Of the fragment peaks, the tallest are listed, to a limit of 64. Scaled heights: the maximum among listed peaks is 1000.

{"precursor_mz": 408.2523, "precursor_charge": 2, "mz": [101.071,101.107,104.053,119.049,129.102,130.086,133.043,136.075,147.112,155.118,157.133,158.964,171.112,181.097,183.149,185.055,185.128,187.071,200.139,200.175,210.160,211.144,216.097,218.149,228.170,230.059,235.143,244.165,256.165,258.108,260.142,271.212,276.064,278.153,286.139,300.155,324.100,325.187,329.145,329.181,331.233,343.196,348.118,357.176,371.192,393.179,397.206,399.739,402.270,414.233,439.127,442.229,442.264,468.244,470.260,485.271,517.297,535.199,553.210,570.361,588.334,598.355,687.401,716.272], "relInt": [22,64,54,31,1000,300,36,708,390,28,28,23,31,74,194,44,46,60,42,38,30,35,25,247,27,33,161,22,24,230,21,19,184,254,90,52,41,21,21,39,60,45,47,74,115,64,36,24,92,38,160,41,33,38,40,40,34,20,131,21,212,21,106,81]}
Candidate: KVADALAK
P(correct): 99%
Also possible: -
PTMs: none
Theoretical neutral mass: 814.4913 Da
Mass error: -1.5 ppm
Share of listed intensity explained: 55%
Bond coverage: 7 of 7
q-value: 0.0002
Fragment annotation:
y1: 147.11
y2: 218.15
y3: 331.23
y4: 402.27
y5: 517.30
y6: 588.33
y7: 687.40
b2: 228.17
b4: 414.23
b5: 485.27
b6: 598.36
y1-H2O: 129.10
y1-NH3: 130.09
y2-H2O: 200.14
b2-H2O: 210.16
b2-NH3: 211.14
b4-NH3: 397.21
b5-NH3: 468.24
a1: 101.11
a2: 200.18
a3: 271.21
a6: 570.36
precursor-NH3^2: 399.74
internal ALA: 256.17
internal ADA: 258.11
internal VAD: 286.14
internal DAL: 300.16
internal VADA: 357.18
internal ADAL: 371.19

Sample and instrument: The specimen is from Rattus norvegicus. Proteolysis: trypsin.